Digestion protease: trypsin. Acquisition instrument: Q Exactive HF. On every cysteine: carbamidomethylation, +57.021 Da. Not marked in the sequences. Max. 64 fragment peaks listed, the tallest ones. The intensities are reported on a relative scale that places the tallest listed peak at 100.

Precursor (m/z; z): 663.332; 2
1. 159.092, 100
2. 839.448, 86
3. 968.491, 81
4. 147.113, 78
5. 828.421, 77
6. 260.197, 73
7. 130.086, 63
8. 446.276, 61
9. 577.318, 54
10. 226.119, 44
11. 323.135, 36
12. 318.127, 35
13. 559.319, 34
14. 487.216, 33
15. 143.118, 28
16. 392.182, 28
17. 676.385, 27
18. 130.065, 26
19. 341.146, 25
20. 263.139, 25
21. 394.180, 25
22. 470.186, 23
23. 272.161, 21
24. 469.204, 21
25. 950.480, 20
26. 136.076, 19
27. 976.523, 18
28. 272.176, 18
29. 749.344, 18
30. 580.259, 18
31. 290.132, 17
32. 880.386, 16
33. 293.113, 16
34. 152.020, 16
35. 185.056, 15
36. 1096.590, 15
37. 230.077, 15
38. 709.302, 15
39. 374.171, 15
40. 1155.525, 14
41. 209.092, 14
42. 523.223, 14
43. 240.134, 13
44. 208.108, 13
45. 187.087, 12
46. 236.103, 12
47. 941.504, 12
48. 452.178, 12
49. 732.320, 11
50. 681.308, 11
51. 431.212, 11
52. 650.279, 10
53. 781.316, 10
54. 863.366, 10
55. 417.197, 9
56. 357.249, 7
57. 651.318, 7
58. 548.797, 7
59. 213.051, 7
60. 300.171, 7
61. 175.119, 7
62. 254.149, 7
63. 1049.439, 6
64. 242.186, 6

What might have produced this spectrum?
1) DNKEYVMWLK | 99%

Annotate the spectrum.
{"y1-NH3+": 130.086, "immonium Y": 136.076, "y1+": 147.113, "immonium W": 159.092, "b2-NH3+": 213.051, "b2+": 230.077, "y2-H2O+": 242.186, "y2+": 260.197, "internal YV": 263.139, "internal WL-CO": 272.176, "internal MW-CO": 290.132, "internal EY": 293.113, "internal WL": 300.171, "internal MW": 318.127, "b3-NH3+": 341.146, "internal EYV-H2O": 374.171, "internal EYV": 392.182, "internal YVM": 394.180, "internal VMW": 417.197, "internal MWL": 431.212, "y3+": 446.276, "b4-H2O+": 469.204, "b4-NH3+": 470.186, "b4+": 487.216, "internal EYVM": 523.223, "y8++": 548.797, "y4+": 577.318, "internal YVMW": 580.259, "b5+": 650.279, "y5+": 676.385, "b6-NH3+": 732.320, "b6+": 749.344, "y6+": 839.448, "b7-NH3+": 863.366, "b7+": 880.386, "y7-H2O+": 950.480, "y7+": 968.491, "b8-NH3+": 1049.439, "y8+": 1096.590}

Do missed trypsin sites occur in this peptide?
Missed sites: 1, after K3.